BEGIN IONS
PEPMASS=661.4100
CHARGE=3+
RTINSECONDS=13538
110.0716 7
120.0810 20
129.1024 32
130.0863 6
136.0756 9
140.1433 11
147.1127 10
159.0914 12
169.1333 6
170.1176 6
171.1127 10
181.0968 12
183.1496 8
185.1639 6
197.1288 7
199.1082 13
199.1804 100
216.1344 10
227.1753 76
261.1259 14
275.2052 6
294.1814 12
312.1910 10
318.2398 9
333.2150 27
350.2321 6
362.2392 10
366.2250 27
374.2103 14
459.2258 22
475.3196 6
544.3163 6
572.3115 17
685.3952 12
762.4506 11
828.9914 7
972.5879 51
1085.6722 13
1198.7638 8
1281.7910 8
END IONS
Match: LIVPTIM[Oxidation]LLPLTWLSKK
Certainty: very strong, 99%
Not ruled out: -
Mass error: +1.6 ppm
Explained intensity: 79%
Species: Homo sapiens
Neutral mass: 1981.208 Da
Ions assigned: 199.1804 a2+; 227.1753 b2+; 972.5879 y8+; 129.1024 y1-H2O+; 459.2258 internal PTIM[Oxidation]; 572.3115 internal PTIM[Oxidation]L; 261.1259 internal IM[Oxidation]; 374.2103 internal IM[Oxidation]L; 1085.6722 y9+; 199.1082 internal PT; 159.0914 imm W; 181.0968 internal PT-H2O; 294.1814 internal PTI-H2O; 685.3952 internal PTIM[Oxidation]LL; 762.4506 y6+; 216.1344 internal SK; 312.1910 internal PTI; 147.1127 y1+; 362.2392 y3+; 171.1127 internal PT-CO; 1198.7638 y10+; 1281.7910 y11-CH4SO+; 197.1288 internal VP; 828.9914 y14++; 130.0863 y1-NH3+; 169.1333 internal VP-CO; 275.2052 y2+; 475.3196 y4+

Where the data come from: Sample species: Homo sapiens. Digestion protease: trypsin. Fragment ions were generated by HCD.